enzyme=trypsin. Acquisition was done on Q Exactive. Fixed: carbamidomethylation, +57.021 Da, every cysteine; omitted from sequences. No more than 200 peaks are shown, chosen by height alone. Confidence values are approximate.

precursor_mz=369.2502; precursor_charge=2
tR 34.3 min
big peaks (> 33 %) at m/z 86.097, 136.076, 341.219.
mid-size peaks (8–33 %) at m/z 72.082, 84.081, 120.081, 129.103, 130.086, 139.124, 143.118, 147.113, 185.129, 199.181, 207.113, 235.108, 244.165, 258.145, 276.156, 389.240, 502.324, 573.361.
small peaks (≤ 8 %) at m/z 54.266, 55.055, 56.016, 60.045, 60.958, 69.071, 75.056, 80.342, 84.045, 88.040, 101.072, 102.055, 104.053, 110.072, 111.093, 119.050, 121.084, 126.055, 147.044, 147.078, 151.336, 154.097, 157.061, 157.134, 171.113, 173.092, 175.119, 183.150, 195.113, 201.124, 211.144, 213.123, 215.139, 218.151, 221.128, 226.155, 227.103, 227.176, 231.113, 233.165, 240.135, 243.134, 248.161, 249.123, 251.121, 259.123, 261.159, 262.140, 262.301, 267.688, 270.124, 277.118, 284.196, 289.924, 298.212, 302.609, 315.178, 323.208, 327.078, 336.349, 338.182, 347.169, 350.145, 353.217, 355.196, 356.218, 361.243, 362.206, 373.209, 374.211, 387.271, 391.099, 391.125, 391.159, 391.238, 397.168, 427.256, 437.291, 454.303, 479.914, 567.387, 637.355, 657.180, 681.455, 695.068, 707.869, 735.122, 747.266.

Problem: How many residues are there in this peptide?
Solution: Residue count: 7.

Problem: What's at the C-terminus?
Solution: That is lysine (K).

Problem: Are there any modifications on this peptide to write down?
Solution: No modifications to list.

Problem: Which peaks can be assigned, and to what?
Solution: 84.081 [immonium K-NH3]; 86.097 [immonium L/I]; 129.103 [y1-H2O]; 130.086 [y1-NH3]; 143.118 [a2]; 147.113 [y1]; 171.113 [b2]; 226.155 [y2-H2O]; 244.165 [y2]; 284.196 [b3]; 323.208 [y3-H2O]; 341.219 [y3]; 454.303 [y4]; 567.387 [y5]

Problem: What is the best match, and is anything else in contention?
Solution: GIIIPPK - 99%

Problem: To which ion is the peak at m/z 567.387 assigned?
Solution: Identity of m/z 567.387: y5 - the last 5 residues (IIPPK), charge 1+.

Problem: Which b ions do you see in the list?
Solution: b2 and b3.

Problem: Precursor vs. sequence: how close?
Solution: The theoretical m/z is 369.2496, which gives an error of +1.5 ppm.

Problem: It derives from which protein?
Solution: Beta sliding clamp (dnaN, A0A0B7GV75, Treponema phagedenis), residues 193 to 199.